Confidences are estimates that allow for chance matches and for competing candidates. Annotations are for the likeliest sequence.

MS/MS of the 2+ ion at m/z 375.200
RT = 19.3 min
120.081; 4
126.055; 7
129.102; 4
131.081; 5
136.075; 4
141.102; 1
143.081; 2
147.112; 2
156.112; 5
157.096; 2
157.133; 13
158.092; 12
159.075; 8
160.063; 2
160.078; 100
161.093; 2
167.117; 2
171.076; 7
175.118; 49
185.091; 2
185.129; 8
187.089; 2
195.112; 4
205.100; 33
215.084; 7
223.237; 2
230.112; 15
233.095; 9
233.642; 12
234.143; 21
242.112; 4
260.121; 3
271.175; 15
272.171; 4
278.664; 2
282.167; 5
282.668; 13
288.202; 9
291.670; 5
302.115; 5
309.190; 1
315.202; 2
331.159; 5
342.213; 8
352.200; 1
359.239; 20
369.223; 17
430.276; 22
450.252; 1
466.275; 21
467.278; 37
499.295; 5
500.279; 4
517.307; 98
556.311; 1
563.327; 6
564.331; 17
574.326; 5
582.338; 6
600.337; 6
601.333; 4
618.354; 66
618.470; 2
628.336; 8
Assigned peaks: y_1 at 175.12, y_2 at 288.20, y_3 at 359.24, y_4 at 430.28, y_5 at 517.31, y_6 at 618.35, b_2 at 233.10, y_1-NH3 at 158.09, y_2-NH3 at 271.18, y_3-NH3 at 342.21, y_5-H2O at 499.30, y_5-NH3 at 500.28, y_6-NH3 at 601.33, b_2-H2O at 215.08, b_3-H2O at 302.12, a_2 at 205.10, internal-SA-CO at 131.08, internal-AA at 143.08, internal-AL-CO at 157.13, internal-SA at 159.08, internal-AL at 185.13, internal-SAA at 230.11, internal-TSA-H2O at 242.11, internal-TSA at 260.12, internal-TSAA at 331.16
Interpretation: MTSAALR
Reliability: 0.99
Chemical formula: C30H56N10O10S | Calculated mass: 748.3902 Da | Cleavages seen: 6 of 6 | Source protein: Aflatoxin B1 aldehyde reductase member 2 (Akr7a2, Q8CG76) | Residues: 299-305 | Organism: Mus musculus | Neutral mass: 748.385 Da

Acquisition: The sample comes from Mus musculus. Digestion of the proteins employed trypsin. MS instrument: Q Exactive HF | fragmentation: HCD.